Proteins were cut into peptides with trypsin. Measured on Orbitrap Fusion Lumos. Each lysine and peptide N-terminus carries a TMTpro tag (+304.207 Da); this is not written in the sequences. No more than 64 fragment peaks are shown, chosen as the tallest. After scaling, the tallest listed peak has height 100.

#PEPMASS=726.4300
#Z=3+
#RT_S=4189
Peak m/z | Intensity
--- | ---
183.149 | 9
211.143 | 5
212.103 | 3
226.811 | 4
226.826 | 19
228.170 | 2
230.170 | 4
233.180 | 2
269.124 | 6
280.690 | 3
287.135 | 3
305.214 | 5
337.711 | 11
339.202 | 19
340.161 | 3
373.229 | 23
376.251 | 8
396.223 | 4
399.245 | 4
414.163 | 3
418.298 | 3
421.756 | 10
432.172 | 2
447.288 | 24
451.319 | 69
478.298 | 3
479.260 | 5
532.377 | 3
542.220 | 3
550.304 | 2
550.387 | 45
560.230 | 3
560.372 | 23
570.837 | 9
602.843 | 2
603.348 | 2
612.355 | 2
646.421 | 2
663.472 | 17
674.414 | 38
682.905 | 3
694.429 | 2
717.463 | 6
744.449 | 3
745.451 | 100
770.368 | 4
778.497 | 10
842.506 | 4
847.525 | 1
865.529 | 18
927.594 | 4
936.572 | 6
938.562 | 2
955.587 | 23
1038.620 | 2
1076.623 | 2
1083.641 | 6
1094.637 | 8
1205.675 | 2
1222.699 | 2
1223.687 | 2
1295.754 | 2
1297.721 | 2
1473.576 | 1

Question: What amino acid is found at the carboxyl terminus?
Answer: Residue: lysine (K).

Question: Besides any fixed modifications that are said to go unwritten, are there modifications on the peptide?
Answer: None.

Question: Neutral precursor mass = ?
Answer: Computed: 2176.268 Da. Method: (m/z − 1.00728) × 3.

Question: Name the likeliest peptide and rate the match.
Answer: AAINAPIQGTASDLVK
Est. probability: 0.99

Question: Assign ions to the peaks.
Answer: [(183.149, "internal PI-CO"), (211.143, "internal PI"), (269.124, "internal QGT-H2O"), (287.135, "internal QGT"), (305.214, "whole tag"), (339.202, "internal PIQ"), (376.251, "b1"), (396.223, "internal INAP"), (447.288, "b2"), (451.319, "y1"), (532.377, "a3"), (550.387, "y2"), (560.372, "b3"), (602.843, "y9-H2O 2+"), (603.348, "y9-H2O 2+ isotope"), (646.421, "a4"), (663.472, "y3"), (674.414, "b4"), (745.451, "b5"), (778.497, "y4"), (842.506, "b6"), (847.525, "y5-H2O"), (865.529, "y5"), (927.594, "a7"), (936.572, "y6"), (938.562, "b7-NH3"), (955.587, "b7"), (1076.623, "y8-H2O"), (1083.641, "b8"), (1094.637, "y8"), (1205.675, "y9-NH3"), (1222.699, "y9")]

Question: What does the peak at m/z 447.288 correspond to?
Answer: The peak at m/z 447.288 is the ion b2, which here means the first 2 residues (AA), charge 1+.

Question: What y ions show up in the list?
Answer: y1, y2, y3, y4, y5, y6, y8 and y9.